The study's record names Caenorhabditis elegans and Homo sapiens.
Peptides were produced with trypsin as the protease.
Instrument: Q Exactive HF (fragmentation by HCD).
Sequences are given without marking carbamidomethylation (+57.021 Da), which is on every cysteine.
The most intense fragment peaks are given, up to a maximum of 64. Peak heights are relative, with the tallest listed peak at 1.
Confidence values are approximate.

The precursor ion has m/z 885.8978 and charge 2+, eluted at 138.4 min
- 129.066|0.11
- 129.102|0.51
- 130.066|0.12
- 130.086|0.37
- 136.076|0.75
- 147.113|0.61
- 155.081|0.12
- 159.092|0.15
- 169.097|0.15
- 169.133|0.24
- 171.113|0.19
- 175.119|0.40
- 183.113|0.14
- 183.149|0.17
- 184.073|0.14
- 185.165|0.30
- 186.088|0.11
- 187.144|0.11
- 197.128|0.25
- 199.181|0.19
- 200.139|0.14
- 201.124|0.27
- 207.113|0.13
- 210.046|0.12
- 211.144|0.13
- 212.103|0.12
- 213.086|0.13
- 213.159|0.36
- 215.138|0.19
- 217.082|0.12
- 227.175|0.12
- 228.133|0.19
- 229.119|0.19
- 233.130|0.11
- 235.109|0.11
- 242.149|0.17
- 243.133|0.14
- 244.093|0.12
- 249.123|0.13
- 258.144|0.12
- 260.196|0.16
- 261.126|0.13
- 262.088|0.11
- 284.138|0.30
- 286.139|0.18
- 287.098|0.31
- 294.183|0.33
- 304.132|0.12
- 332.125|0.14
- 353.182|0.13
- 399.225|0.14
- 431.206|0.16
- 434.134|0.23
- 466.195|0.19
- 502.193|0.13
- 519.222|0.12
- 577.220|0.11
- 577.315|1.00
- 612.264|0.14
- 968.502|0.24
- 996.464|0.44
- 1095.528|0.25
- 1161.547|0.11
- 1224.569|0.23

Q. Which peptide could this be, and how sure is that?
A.
* GDNM(+15.99)LEVSSNMPWFK - high, 99%

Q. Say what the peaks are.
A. y1-H2O+ at 129.10; y1-NH3+ at 130.09; y1+ at 147.11; imm W at 159.09; b3+ at 287.10; y2+ at 294.18; int. PWF at 431.21; b4+ at 434.13; y4+ at 577.32; b6-CH4SO+ at 612.26; y8+ at 996.46; y9+ at 1095.53; y10+ at 1224.57